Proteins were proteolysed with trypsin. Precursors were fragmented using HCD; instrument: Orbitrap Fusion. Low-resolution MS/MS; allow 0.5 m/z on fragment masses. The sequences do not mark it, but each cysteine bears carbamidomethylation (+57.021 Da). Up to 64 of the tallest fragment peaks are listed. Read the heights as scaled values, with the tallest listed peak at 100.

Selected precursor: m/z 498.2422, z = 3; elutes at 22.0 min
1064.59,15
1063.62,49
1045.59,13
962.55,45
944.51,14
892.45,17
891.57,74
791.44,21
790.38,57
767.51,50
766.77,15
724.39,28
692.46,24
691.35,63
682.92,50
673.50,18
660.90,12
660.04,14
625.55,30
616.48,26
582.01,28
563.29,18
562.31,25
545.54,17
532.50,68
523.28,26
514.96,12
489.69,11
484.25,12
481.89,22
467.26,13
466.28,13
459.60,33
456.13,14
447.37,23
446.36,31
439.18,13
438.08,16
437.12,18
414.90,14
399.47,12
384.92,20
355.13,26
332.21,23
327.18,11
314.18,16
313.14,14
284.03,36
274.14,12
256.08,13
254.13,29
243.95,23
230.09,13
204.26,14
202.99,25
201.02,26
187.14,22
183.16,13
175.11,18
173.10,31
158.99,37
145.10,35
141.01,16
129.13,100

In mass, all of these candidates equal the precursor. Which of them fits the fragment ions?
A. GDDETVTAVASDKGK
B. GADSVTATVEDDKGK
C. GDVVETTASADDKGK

B fits best. A count of matched b and y ions gives 7 for A, 18 for B and 10 for C.

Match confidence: 0.99
Peaks accounted for:
129.13  b2
187.14  y2-NH3
204.26  y2
313.14  b4-H2O
332.21  y3
446.36  y8++
466.28  b10++
481.89  y9++
514.96  b11-H2O++
532.50  y10++
562.31  y5
582.01  y11++
616.48  y12-H2O++
625.55  y12++
682.92  y13++
691.35  y6
692.46  y6 isotope
790.38  y7
791.44  y7 isotope
891.57  y8
892.45  y8 isotope
944.51  y9-H2O
962.55  y9
1045.59  y10-H2O
1063.62  y10
1064.59  y10 isotope